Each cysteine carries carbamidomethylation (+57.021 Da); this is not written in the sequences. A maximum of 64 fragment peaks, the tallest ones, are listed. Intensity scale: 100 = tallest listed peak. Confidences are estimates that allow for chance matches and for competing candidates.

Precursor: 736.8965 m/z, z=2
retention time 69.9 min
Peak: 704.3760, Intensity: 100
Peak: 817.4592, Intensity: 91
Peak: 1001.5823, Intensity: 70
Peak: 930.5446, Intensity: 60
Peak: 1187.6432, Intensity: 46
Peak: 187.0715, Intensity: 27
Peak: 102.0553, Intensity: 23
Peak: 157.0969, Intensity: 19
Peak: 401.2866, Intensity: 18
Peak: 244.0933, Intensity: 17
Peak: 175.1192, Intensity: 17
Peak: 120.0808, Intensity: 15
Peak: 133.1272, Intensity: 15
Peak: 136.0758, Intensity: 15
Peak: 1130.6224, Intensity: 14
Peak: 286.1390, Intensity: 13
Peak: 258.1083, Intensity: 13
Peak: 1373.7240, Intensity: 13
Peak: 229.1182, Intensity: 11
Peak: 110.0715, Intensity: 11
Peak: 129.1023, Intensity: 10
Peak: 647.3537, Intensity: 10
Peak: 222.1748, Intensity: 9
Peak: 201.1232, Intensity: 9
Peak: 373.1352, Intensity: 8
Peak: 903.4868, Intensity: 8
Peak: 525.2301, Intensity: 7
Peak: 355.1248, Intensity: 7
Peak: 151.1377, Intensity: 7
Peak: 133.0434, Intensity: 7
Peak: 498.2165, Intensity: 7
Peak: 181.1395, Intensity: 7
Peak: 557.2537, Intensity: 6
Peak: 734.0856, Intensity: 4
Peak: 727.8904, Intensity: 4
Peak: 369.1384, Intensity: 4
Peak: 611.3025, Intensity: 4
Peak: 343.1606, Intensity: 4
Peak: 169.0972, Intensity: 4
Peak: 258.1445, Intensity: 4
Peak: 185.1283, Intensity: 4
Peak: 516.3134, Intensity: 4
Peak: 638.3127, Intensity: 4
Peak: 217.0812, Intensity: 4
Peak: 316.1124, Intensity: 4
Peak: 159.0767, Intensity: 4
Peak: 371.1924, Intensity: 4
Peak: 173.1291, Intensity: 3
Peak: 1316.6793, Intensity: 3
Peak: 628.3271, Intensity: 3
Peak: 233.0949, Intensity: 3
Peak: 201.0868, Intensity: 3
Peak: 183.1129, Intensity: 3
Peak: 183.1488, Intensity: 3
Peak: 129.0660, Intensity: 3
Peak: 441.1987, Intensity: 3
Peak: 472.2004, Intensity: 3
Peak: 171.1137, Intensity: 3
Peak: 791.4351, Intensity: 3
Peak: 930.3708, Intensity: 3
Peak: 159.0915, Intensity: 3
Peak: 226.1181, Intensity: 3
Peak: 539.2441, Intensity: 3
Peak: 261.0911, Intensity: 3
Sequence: VGEGEALLGMDLLR
Conf.: very strong, 99%
Runners-up: n/a
Modified residues: none | Chemical formula: C63H109N17O21S | Precursor error: +5.4 ppm | Matched intensity: 77% | Bonds covered: 11 of 13 | From protein: Secernin-2 (SCRN2, Q96FV2) | Organism: Homo sapiens | Neutral mass: 1471.778 Da
Fragment assignments:
102.0553 imm. E
129.1023 a2+
157.0969 b2+
159.0767 int(GE-CO)
171.1137 int(LG)
175.1192 y1+
185.1283 int(AL)
187.0715 int(GE)
201.0868 int(EA)
201.1232 int(DL-CO)
229.1182 int(DL)
244.0933 int(GEG)
258.1083 int(GEA)
258.1445 a3+
286.1390 b3+
316.1124 int(EGE)
343.1606 b4+
371.1924 int(GEAL)
373.1352 int(GEGE)
401.2866 y3+
472.2004 b5+
516.3134 y4+
525.2301 b6-H2O+
638.3127 b7-H2O+
647.3537 y5+
704.3760 y6+
727.8904 precursor-H2O++
817.4592 y7+
930.5446 y8+
1001.5823 y9+
1130.6224 y10+
1187.6432 y11+
1316.6793 y12+

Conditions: Organism: Homo sapiens. Fragmented using HCD.